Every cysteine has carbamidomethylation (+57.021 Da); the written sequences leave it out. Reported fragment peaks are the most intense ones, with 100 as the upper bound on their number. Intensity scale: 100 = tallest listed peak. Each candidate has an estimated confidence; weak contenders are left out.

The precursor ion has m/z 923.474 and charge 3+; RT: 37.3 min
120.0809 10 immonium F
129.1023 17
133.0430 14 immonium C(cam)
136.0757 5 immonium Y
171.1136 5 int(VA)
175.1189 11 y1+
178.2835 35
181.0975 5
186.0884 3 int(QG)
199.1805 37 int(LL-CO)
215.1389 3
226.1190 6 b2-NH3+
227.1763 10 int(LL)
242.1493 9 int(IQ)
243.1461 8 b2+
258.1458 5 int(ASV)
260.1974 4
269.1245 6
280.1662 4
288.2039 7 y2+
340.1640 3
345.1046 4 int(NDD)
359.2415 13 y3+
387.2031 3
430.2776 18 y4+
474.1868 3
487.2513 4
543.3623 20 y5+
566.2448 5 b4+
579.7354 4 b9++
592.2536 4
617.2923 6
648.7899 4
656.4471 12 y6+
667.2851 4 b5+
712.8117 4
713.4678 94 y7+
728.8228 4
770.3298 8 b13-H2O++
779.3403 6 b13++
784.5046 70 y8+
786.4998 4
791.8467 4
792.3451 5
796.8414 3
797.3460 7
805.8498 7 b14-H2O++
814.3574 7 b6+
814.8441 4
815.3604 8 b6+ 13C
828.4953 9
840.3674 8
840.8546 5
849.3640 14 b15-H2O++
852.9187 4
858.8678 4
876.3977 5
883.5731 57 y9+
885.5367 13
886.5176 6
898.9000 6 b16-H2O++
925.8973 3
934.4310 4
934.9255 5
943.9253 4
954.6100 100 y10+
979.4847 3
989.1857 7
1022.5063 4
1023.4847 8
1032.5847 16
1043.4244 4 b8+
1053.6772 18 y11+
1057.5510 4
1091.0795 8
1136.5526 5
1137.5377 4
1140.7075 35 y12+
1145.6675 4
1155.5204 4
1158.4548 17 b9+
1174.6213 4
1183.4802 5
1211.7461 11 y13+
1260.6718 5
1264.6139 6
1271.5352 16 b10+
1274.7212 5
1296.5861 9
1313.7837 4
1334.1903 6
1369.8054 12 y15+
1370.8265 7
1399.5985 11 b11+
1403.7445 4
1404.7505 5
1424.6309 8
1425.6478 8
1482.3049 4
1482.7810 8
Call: NKYCTFNDDIQGTASVAVAGLLAALR
Confidence in the match: secure, 99%
Could also be: none found
PTMs: only the fixed ones
Chemical formula: C120H194N34O39S
Theoretical neutral mass: 2767.3963 Da
Source protein: NADP-dependent malic enzyme (Me1, P06801)
Protein's organism: Mus musculus
Order not fixed by the main ion series: N1-K2, Y3-C4, N7-D8, G12-T13

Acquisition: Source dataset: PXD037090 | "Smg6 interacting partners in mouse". organism=Mus musculus. Conditions of this sample: material: chromatoid body from testis; genotype: Smg6 germ-cell conditional knockout (Ngn3-Cre); extract: DDX4 immunoprecipitation (chromatoid body isolation). The digestion used trypsin. Fragmentation was carried out by HCD, with LTQ Orbitrap Elite as the instrument.